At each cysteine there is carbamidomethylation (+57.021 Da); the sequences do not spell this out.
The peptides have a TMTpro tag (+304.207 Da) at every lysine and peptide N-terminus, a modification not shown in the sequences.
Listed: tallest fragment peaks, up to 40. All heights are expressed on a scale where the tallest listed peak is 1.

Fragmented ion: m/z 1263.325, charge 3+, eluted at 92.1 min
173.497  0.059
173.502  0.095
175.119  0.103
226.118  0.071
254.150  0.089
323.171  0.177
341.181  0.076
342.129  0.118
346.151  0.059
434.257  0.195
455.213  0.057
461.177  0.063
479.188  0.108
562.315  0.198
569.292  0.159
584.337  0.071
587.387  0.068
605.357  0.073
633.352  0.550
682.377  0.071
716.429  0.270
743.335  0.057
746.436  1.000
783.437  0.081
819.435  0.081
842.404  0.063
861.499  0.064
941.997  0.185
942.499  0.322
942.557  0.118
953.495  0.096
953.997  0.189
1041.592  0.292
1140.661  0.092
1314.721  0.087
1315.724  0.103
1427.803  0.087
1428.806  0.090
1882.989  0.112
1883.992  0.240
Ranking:
* EQALPVGSVELHPEDPPQYQEVPLDEVVTLR [very likely, 90%]
PTMs: only the fixed ones | Observed mass: 3786.953 Da | Residues whose order the peaks leave open: P5-V6, G7-E10, H12-D15, P16-E21, P23-D25, V27-L30
Assigned peaks: b4 = 746.436; b3 = 633.352; y16(2+)+i = 942.499; y9 = 1041.592; y6 = 716.429; y16+i = 1883.992; b2 = 562.315; b1 = 434.257; b15(2+)+i = 953.997; y16(2+) = 941.997; PPQ internal = 323.171; PVGSVE internal = 569.292; PED internal = 342.129; b6 = 942.557; y16 = 1882.989; HPED internal = 479.188; b10+i = 1315.724; y1 = 175.119; b15(2+) = 953.495; y10 = 1140.661; b11+i = 1428.806; PVG internal = 254.150; b11 = 1427.803; b10 = 1314.721; PVGS internal = 341.181; a3 = 605.357; PQ internal = 226.118; y5 = 587.387; PPQYQE internal = 743.335; PLDE internal = 455.213

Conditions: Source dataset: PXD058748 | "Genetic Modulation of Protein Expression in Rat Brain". The sample material stems from Rattus norvegicus. Sample conditions: material: whole brain. Proteolytic enzyme: trypsin. How were the spectra acquired? On Orbitrap Fusion, using HCD.